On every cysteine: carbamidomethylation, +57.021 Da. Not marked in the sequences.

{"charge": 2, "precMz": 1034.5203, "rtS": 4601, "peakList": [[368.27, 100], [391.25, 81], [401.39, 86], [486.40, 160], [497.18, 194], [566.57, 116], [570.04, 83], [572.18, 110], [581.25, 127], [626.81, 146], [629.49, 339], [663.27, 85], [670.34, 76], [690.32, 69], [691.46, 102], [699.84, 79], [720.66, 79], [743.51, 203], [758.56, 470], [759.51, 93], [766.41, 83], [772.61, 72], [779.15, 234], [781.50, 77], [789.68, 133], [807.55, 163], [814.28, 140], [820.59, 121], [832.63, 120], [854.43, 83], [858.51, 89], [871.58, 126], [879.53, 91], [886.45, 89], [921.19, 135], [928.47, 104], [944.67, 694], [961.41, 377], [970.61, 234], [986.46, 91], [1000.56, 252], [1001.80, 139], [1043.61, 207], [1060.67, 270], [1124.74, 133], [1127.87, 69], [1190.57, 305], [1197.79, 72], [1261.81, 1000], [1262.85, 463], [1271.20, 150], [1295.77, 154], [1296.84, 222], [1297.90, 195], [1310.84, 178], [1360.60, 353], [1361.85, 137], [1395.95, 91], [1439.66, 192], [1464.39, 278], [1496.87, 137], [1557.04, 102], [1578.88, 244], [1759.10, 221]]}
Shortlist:
1. YM[Oxidation]GSGPVVAM[Oxidation]VWEGLNVVK - 99%
Mods: oxidation on M2 and oxidation on M10 | Chemical formula: C93H146N22O27S2 | Theoretical neutral mass: 2067.0169 Da | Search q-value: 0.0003 | Measured neutral mass: 2067.026 Da
Peak assignments:
629.49: y6
758.56: y7
944.67: y8
1043.61: y9
1190.57: y10
1261.81: y11
1360.60: y12
1557.04: y14
779.15: y14²⁺
879.53: y17²⁺
368.27: b3
807.55: b8
1124.74: b11
1310.84: b12
1439.66: b13
1496.87: b14
690.32: b7-H2O
581.25: a6
759.51: y7 iso1
1262.85: y11 iso1

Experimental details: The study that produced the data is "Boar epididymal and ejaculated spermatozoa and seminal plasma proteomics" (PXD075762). The sample derives from Sus scrofa domesticus. The study characterises the proteomes of boar epididymal spermatozoa, ejaculated spermatozoa and seminal plasma to identify seminal plasma proteins bound to ejaculated sperm. Pooled samples from several boars were separated by SDS-PAGE into 20 gel bands each, and each band was analysed by nanoLC-MS/MS, in technical triplicate for the sperm samples. Sample details: strain: Pietrain; material: epididymal spermatozoa; health: mature fertile; fraction: gel band 17; extract: SDS extraction, SDS-PAGE in-gel tryptic digest. Peptides were produced with trypsin as the protease. Spectra were recorded on LTQ Orbitrap Velos using CID fragmentation. The fragment scans are low resolution (about ±0.5 m/z).